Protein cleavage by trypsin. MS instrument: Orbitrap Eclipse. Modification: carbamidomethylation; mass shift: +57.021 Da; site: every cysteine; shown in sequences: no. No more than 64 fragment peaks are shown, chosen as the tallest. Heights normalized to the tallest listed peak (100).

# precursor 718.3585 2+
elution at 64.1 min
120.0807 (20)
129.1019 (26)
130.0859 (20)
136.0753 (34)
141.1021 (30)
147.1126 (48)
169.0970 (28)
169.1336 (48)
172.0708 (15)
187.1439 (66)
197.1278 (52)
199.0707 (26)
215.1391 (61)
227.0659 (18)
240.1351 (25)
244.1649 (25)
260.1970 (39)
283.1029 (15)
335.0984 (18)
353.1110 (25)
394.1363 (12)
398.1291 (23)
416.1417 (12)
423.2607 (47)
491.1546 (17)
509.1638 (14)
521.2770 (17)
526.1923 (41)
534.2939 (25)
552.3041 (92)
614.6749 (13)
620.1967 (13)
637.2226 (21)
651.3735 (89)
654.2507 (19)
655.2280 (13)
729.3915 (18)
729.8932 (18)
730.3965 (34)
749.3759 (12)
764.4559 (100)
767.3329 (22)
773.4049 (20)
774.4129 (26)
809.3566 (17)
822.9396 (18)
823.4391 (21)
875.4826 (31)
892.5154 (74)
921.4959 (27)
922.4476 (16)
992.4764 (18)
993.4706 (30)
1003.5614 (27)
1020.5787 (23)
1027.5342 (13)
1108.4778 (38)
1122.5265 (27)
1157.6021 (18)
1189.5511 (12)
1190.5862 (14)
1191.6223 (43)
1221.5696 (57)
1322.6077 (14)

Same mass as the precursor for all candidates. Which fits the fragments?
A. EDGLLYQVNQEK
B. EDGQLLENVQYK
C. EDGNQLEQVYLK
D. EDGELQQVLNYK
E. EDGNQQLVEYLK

E, i.e. EDGNQQLVEYLK. Matching the b and y ions to the spectrum gives 2 for A, 2 for B, 7 for C, 2 for D and 9 for E.

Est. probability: 0.99
Fragment ions: y1-H2O (129.10); y1-NH3 (130.09); imm. Y (136.08); y1 (147.11); internal GN (172.07); b2-H2O (227.07); y2 (260.20); b4-H2O (398.13); b4 (416.14); y3 (423.26); b5-H2O (526.19); y4-H2O (534.29); y4 (552.30); y5 (651.37); b6-H2O (654.25); b6-NH3 (655.23); y6 (764.46); b7-H2O (767.33); y7-NH3 (875.48); y7 (892.52); y8 (1020.58)